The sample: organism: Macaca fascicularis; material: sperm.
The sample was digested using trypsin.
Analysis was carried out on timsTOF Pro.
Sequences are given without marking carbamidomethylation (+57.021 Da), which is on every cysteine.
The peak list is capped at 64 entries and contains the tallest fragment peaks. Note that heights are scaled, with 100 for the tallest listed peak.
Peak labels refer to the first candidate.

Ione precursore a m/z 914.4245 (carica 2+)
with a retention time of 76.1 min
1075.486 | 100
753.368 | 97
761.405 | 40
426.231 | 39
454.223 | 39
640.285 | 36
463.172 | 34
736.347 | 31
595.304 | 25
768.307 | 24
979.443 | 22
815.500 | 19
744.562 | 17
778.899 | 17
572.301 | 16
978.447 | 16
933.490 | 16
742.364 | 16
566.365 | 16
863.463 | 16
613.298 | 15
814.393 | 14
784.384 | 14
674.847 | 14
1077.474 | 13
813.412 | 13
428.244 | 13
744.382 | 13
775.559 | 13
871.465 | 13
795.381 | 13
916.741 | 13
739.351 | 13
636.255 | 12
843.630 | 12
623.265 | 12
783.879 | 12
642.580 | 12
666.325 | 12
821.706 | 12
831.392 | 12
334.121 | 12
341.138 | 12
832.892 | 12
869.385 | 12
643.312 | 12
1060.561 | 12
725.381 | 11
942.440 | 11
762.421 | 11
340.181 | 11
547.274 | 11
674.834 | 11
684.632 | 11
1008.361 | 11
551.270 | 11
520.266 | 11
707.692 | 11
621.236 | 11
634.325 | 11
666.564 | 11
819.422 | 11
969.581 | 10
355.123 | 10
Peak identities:
y10: 1075.486
b7: 753.368
internal IPEN: 454.223
b6: 640.285
y4-H2O: 463.172
b7-NH3: 736.347
internal PPLTAD: 595.304
y7: 768.307
y9: 978.447
b6-NH3: 623.265
y3: 334.121
b10: 1060.561
a7: 725.381
internal IPE: 340.181
Possible sequences: {"DAIPENLPPLTADFAED": 0.85, "something else": 0.15}
Formula: C81H122N18O30
Theoretical neutral mass: 1826.8574 Da
Matched intensity: 40%
Backbone bonds with an ion: 5 of 16
Residues the ladder does not order: D1-N6, P9-L10, T11-F14, A15-D17